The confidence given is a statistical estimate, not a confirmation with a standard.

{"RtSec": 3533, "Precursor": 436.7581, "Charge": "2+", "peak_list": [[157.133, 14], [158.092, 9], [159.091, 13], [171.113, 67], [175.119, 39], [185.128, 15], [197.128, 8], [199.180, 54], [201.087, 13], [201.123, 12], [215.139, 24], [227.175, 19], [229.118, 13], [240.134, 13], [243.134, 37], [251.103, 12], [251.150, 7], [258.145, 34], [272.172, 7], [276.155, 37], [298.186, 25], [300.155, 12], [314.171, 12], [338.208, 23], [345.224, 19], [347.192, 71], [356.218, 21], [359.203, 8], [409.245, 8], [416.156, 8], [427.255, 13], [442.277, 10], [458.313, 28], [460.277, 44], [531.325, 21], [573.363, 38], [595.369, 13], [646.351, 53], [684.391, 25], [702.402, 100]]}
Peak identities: 276.155 [y2], 347.192 [y3], 460.277 [y4], 573.363 [y5], 702.402 [y6], 171.113 [b2], 300.155 [b3], 258.145 [y2-H2O], 684.391 [y6-H2O], 157.133 [int. LA-CO], 185.128 [int. LA], 199.180 [int. LL-CO], 201.087 [int. AE], 201.123 [int. VE-CO], 215.139 [int. EL-CO], 227.175 [int. LL], 229.118 [int. VE], 243.134 [int. EL], 314.171 [int. LAE], 338.208 [int. ELL-H2O], 356.218 [int. ELL], 427.255 [int. ELLA]
Top candidate: AVELLAEK
Estimated probability: 99%
Competing matches: none
Molecular formula: C39H69N9O13
Bonds covered: 5 of 7
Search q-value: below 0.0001
Protein: DNA topoisomerase 1 (topA, Q5LNX4)
Location: 781-788
Species: Ruegeria pomeroyi
Residues whose order the peaks leave open: A1-V2, E7-K8

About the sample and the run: Species in the dataset: Alteromonas macleodii and Ruegeria pomeroyi DSS-3. The sample: strain: DSS-3; material: cells; medium: glucose + acetate. The peptides result from digestion with trypsin. What were the spectra measured on? Orbitrap Fusion.